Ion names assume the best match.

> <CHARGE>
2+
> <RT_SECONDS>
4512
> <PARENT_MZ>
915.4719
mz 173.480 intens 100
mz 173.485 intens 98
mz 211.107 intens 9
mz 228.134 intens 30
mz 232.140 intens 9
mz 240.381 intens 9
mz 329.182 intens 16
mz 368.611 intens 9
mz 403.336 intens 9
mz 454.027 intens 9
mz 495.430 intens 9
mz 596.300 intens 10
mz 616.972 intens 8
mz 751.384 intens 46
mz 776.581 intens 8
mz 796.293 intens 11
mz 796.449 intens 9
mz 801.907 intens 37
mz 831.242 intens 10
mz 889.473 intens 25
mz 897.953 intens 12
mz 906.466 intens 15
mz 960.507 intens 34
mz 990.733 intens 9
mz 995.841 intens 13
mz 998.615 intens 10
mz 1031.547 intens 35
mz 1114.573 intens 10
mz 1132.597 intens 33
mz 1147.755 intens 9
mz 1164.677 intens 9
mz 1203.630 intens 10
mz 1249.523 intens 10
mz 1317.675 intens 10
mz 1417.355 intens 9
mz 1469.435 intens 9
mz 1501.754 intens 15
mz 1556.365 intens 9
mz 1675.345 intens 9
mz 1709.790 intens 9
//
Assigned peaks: 232.140 is y2 +GR | 889.473 is y8 | 960.507 is y9 +A | 1031.547 is y10 +A | 1132.597 is y11 +T | 1203.630 is y12 +A | 1317.675 is y13 +N | 1501.754 is y15 +PS | 751.384 is y15(2+) | 801.907 is y16(2+) +T | 228.134 is b2 +VQ | 329.182 is b3 +T | 211.107 is b2-NH3 | 906.466 is p-H2O(2+)
Ranking:
1. VQTPSNATAASELQSLGR (confident)
Elemental formula: C75H128N24O29
Theoretical neutral mass: 1828.9279 Da
Error: +0.7 ppm
From protein: Uncharacterized protein (CHLRE_14g630847v5, A8IUU3)
Taxon: Chlamydomonas reinhardtii
Cleavage: one end was not made by the enzyme
Order taken from the database: V1-Q2, P4-S5, S11-L16, G17-R18

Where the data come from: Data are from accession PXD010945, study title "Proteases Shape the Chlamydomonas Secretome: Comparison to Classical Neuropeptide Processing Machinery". Species sampled: Chlamydomonas reinhardtii. Experimental condition: material: soluble secretome of mating gametes; extract: SDS-PAGE gel slice, tryptic digest. Protein digestion was performed with trypsin. MS instrument: Orbitrap Fusion | fragmentation: HCD.